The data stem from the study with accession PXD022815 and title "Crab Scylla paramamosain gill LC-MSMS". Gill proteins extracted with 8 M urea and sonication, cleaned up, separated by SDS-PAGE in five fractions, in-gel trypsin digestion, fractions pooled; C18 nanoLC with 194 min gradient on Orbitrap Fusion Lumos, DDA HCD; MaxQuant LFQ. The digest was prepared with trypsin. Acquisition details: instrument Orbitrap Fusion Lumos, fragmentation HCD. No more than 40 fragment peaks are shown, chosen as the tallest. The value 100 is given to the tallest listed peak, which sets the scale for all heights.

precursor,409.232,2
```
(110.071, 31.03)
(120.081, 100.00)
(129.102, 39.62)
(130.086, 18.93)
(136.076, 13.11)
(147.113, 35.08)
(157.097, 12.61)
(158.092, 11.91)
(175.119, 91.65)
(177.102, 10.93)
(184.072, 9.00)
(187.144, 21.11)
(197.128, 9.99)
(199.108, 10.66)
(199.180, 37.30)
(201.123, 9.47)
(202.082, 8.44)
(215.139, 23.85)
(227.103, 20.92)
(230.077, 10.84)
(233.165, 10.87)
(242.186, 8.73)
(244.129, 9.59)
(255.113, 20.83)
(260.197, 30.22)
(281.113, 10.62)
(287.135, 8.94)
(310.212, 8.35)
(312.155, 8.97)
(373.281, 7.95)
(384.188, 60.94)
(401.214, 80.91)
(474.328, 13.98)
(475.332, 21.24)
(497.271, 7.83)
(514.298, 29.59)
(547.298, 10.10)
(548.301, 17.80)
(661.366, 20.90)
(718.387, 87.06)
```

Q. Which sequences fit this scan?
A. VGFLPER [secure]

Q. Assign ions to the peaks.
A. imm(F) = 120.081; a2 = 129.102; b2 = 157.097; y1-NH3 = 158.092; y1 = 175.119; int. PE-CO = 199.108; int. PE = 227.103; y2-NH3 = 287.135; y3-NH3 = 384.188; y3 = 401.214; y4-NH3 = 497.271; b5 = 514.298; y5 = 661.366; y6 = 718.387

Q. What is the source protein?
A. Electron transfer flavoprotein alpha/beta-subunit N-terminal domain-containing protein (O3P69_000669, A0AAW0UT87), residues 85 to 91.

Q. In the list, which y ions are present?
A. y1, y3, y5 and y6.